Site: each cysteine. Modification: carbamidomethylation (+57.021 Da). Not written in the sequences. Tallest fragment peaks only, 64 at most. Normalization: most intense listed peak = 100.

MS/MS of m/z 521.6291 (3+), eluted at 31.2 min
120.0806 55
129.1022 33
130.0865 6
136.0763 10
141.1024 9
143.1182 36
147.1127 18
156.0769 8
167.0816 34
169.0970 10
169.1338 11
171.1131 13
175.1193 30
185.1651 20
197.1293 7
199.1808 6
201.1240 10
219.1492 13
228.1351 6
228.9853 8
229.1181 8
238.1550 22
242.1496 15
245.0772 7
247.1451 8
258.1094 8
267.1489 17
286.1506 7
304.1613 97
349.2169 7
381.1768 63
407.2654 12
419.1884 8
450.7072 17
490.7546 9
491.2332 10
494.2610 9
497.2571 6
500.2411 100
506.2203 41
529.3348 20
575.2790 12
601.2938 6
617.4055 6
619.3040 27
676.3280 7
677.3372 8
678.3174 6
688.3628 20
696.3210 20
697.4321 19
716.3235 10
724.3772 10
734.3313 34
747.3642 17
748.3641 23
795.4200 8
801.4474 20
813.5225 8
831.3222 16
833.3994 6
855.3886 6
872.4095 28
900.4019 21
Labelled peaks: 147.1127 (y1); 529.3348 (y5); 697.4321 (y7); 349.2169 (y7++); 497.2571 (b4); 724.3772 (b7); 795.4200 (b8); 129.1022 (y1-H2O); 130.0865 (y1-NH3)
Ranked matches:
1. VHM[+15.9949]LVAGAAPAPATLK 0.90
Mods: oxidation on M3 | Molecular formula: C70H119N19O19S | Calculated mass: 1561.8650 Da | Mass error: +0.3 ppm | Intensity explained: 11% | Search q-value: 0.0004

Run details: The proteins underwent trypsin digestion. Which instrument and fragmentation? Orbitrap Exploris 480 and HCD.